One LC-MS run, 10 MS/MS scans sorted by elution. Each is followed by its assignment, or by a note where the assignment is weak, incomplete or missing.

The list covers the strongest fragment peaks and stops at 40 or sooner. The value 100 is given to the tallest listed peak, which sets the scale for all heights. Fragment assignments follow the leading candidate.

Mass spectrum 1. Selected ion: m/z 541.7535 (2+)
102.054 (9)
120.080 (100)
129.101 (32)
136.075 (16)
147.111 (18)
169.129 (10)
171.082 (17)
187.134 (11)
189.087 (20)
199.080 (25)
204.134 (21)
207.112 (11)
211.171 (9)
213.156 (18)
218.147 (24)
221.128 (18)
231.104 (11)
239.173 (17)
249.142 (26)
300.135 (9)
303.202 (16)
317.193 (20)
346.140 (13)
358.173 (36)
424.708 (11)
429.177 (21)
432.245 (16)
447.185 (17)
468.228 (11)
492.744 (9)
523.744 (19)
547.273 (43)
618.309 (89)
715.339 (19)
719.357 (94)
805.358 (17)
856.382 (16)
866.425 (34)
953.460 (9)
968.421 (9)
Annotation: imm. F 120.08, y7 719.36, y6 618.31, y5 547.27, y8 866.43, y1-H2O 129.10, y2 218.15, a2 189.09, y1 147.11, b4-H2O 447.19, y4 432.25, b3-H2O 346.14, y8-H2O++ 424.71, y9-H2O++ 468.23, a1 102.05, y9 953.46
Candidates, best first: {"ESFTADDVAK": "99%"}
Calculated monoisotopic mass: 1081.4928 Da
Error: -0.3 ppm
Order taken from the database: D7-V8

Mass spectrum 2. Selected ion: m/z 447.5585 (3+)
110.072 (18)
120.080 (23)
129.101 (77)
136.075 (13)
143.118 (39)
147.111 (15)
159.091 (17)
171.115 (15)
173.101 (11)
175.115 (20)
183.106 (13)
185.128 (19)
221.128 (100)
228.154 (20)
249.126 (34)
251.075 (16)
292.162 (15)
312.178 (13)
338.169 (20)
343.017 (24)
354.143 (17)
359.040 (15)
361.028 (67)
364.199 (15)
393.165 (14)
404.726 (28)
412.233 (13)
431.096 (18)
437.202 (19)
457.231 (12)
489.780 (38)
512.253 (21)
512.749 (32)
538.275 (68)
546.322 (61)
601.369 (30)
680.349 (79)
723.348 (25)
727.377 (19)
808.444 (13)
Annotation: y1-H2O 129.10, y8-NH3++ 512.75, y8-H2O++ 512.25, y6 727.38, imm. H 110.07, imm. W 159.09, y1 147.11, y3 412.23, y7++ 457.23
Candidates, best first: {"EAVQWSDIHQK": "65%"}

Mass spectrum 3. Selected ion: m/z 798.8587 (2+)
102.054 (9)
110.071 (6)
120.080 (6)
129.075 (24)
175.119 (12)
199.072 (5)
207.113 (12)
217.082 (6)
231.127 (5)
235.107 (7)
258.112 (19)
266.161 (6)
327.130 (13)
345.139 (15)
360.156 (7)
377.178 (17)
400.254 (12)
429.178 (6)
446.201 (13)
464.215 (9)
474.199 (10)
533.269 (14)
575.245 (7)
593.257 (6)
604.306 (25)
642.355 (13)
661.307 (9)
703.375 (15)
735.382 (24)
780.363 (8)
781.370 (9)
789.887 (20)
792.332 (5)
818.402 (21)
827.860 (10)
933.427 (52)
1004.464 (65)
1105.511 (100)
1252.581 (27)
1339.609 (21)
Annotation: y10 1105.51, y9 1004.46, y8 933.43, y11 1252.58, y5 604.31, y12 1339.61, y7 818.40, y3 377.18, y6 703.38, b4 345.14, y4 533.27, b4-H2O 327.13, internal SF-CO 207.11, y1 175.12, b5-H2O 474.20, y12-H2O++ 661.31, imm. E 102.05, y3-NH3 360.16, internal SF 235.11, b6-H2O 575.25, internal ES 217.08, b6 593.26, imm. F 120.08, internal ES-H2O 199.07
Candidates, best first: {"GAESFTADDVAK[Formyl]SDR": "90%"}
Calculated monoisotopic mass: 1595.7063 Da
Error: -2.2 ppm
Order taken from the database: G1-E3, S13-D14

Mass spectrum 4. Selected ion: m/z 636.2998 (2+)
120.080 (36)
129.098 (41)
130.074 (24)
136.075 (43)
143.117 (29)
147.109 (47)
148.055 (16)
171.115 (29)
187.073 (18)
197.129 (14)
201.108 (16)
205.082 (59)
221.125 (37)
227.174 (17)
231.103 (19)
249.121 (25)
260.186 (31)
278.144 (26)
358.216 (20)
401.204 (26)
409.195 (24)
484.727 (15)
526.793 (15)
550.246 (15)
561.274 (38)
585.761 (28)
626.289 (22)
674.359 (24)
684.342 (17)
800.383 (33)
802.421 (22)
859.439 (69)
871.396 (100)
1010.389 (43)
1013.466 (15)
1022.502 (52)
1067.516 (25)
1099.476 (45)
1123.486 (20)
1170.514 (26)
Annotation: b8 871.40, y2 205.08, imm. F 120.08, y4 401.20, b10 1067.52, y2-H2O 187.07, b9++ 484.73
Candidates, best first: {"TVEHFADAPVGE": "50%"}

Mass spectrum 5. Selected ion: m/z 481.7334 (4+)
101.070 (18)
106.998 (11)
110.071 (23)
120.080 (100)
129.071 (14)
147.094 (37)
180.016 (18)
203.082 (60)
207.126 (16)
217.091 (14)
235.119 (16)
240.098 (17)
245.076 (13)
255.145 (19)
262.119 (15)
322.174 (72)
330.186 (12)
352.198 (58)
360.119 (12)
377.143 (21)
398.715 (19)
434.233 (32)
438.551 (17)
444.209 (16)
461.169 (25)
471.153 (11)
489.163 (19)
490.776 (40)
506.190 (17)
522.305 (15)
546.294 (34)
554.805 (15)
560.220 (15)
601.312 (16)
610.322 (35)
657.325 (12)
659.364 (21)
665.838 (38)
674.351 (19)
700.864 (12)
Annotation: imm. F 120.08, y3 352.20, y9++ 490.78, y12-NH3++ 665.84, y11++ 610.32, y10-NH3++ 546.29, y8++ 434.23, imm. H 110.07, y6 659.36, b3 377.14, b4-NH3 489.16, y12++ 674.35, y7++ 398.72, y2 255.15, imm. Q 101.07, b4 506.19, internal QQ[Ammonia-loss] 240.10, internal PH-CO 207.13, internal PH 235.12, b2 262.12, y5 522.31, y10++ 554.81, internal DE 245.08, b3-NH3 360.12, y6++ 330.19
Candidates, best first: {"FNDEAQQ[Ammonia-loss]QLAHHGLPHV": "40%", "FNDEAQQQ[Ammonia-loss]LAHHGLPHV": "30%"}

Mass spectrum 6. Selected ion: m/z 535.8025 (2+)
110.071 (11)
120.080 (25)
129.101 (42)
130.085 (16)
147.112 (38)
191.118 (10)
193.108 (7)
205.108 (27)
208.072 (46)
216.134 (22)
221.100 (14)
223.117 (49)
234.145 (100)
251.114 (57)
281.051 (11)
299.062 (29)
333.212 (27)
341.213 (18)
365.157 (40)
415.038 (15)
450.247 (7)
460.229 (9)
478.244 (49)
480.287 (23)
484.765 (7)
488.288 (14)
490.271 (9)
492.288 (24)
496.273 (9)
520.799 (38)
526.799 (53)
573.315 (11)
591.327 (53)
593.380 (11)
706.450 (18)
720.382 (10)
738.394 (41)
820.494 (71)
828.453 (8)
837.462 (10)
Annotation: y2 234.15, y7 820.49, b2 251.11, b5 591.33, p-H2O++ 526.80, b4 478.24, a2 223.12, y1-H2O 129.10, b6 738.39, b3 365.16, y1 147.11, y3 333.21, imm. F 120.08, y4 480.29, y2-H2O 216.13, y6 706.45, y1-NH3 130.09, internal NLLF 488.29, b5-H2O 573.32, imm. H 110.07, b7 837.46, b6-H2O 720.38, b4-H2O 460.23, a4 450.25
Candidates, best first: {"[Delta:H(2)C(2)]-SHNLLFVSK": "75%"}

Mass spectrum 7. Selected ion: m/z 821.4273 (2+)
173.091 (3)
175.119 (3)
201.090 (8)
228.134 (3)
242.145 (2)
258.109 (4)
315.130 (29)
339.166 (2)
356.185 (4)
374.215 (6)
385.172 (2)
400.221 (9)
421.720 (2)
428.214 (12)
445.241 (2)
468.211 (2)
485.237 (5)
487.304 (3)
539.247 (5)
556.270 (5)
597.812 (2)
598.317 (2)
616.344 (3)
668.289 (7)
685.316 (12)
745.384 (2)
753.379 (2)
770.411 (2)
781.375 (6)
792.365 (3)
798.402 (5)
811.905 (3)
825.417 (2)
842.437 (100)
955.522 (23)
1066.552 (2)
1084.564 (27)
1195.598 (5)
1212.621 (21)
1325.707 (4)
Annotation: y7 842.44, b3 315.13, y9 1084.56, y8 955.52, y10 1212.62, b6 685.32, b4 428.21, a4 400.22, b2 201.09, b6-NH3 668.29, b7-NH3 781.38, y3 374.22, b5 556.27, internal ENLQ 485.24, b7 798.40, b5-NH3 539.25, y10-NH3 1195.60, internal QE 258.11, y11 1325.71, a2 173.09, internal NL 228.13, y1 175.12, p-NH3++ 811.91, y5 616.34, y7++ 421.72, y10-H2O++ isotope 598.32, y9-H2O 1066.55, y7-NH3 825.42, y6 745.38, y10-H2O++ 597.81
Candidates, best first: {"AENLQEIPEEIAQR via the M+2 peak": "90%"}
Calculated monoisotopic mass: 1638.8213 Da
Order taken from the database: A1-E2, E10-I11, A12-Q13

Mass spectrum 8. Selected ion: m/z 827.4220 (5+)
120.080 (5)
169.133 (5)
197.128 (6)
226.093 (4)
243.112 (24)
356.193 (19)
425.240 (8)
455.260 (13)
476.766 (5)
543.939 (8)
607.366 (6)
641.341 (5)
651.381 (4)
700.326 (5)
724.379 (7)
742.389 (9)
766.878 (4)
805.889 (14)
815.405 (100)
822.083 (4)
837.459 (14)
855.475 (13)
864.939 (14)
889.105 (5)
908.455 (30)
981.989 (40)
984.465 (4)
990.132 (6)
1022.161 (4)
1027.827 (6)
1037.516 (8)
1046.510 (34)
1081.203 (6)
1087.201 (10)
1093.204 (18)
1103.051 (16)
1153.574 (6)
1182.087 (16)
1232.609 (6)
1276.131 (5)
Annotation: y14++ 815.41, y17++ 981.99, y18++ 1046.51, y16++ 908.46, b2 243.11, b3 356.19, y30+++ 1093.20, y21++ 1182.09, y19++ 1103.05, y15++ 864.94, b7-H2O 837.46, b4 455.26, b7 855.48, b6 742.39, y14+++ 543.94, internal PVID 425.24, y18-H2O++ 1037.52, b6-H2O 724.38, y27+++ 990.13, y5 607.37, internal PV 197.13, y22++ 1232.61, y28+++ 1027.83, imm. F 120.08, b5 641.34, internal PV-CO 169.13, y23++ 1276.13, y24+++ 889.11, y22+++ 822.08, y13++ 766.88
Candidates, best first: {"NQIVWTLPVIDSTNSTGTLEFSVPNGHADHFFPVHVR via the M+1 peak": "95%"}
Calculated monoisotopic mass: 4131.0603 Da
Order taken from the database: N1-Q2, P8-V9, D11-T13, G17-T18, N25-F32, P33-R37

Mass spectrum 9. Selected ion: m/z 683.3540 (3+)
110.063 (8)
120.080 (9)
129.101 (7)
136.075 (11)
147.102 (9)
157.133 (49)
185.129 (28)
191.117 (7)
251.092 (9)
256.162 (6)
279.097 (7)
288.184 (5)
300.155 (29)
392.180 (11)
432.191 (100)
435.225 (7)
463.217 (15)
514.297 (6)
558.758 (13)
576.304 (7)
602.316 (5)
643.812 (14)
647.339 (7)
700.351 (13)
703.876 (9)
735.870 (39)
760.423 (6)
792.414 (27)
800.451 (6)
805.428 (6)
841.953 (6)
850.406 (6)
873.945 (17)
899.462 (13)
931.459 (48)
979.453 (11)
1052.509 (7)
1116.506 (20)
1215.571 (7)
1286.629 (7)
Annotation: a2 157.13, y16++ 931.46, y13++ 735.87, b3 300.16, b2 185.13, y14++ 792.41, y9 1116.51, y15++ 873.95, b4 463.22, y11++ 643.81, y9++ 558.76, y16-CH4SO++ 899.46, y12++ 700.35, y8 979.45, imm. Y 136.08, internal LDY 392.18, y13-CH4SO++ 703.88, y9-CH4SO 1052.51, a4 435.23, b6 647.34, y11 1286.63, b5 576.30, internal DY 279.10, y10 1215.57, b7 760.42, y7 850.41
Candidates, best first: {"ALDYLAIAVHELAQM[Oxidation]SER via the M+2 peak": "99%"}
Calculated monoisotopic mass: 2045.0252 Da
Order taken from the database: A1-L2, L12-R18

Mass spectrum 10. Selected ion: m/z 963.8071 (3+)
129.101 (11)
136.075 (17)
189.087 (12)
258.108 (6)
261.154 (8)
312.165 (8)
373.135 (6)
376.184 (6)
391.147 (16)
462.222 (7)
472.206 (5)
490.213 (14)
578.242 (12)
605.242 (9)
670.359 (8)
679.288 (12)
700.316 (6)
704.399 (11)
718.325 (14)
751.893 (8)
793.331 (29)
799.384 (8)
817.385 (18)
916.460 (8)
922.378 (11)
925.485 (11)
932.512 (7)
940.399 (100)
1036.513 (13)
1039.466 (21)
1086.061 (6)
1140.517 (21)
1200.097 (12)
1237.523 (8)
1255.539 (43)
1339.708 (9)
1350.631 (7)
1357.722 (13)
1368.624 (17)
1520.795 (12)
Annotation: y8 940.40, y11 1255.54, y7 793.33, y9 1039.47, y10 1140.52, b8 817.39, imm. Y 136.08, y12 1368.62, b4 391.15, b5 490.21, b7 718.33, b13 1357.72, y18++ 1036.51, y6 679.29, y21++ 1200.10, y5 578.24, b14 1520.80, b2 189.09, y1-H2O 129.10, b17++ 925.49, y8-H2O 922.38, b6 605.24, b13-H2O 1339.71, b13-H2O++ 670.36, y11-H2O 1237.52, b8-H2O 799.38, b17-H2O++ 916.46, y2 261.15, b14-H2O++ 751.89, a5 462.22, y12-H2O 1350.63, b7-H2O 700.32, b3-H2O 258.11, y3 376.18, y19++ 1086.06, b4-H2O 373.14, b5-H2O 472.21
Candidates, best first: {"STSDVDLVKPLTTYIDTVFNTSDDNK via the M+1 peak": "99%"}
Calculated monoisotopic mass: 2887.3975 Da
Order taken from the database: S1-T2, S3-D4, K9-T13, S22-D23, N25-K26

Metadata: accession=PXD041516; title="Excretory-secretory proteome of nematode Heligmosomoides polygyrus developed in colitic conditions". Sample source (organism): Heligmosomoides polygyrus bakeri. L4 larvae collected 6 days post infection, cultured in vitro by sex; excretory-secretory proteins trypsin digested; LC-MS/MS on LTQ Orbitrap Elite (HCD); Mascot search against NCBInr Nematoda. The sample: material: excretory-secretory products; time: L4 stage (6 days post infection). Enzyme: trypsin. Acquisition instrument: LTQ Orbitrap Elite.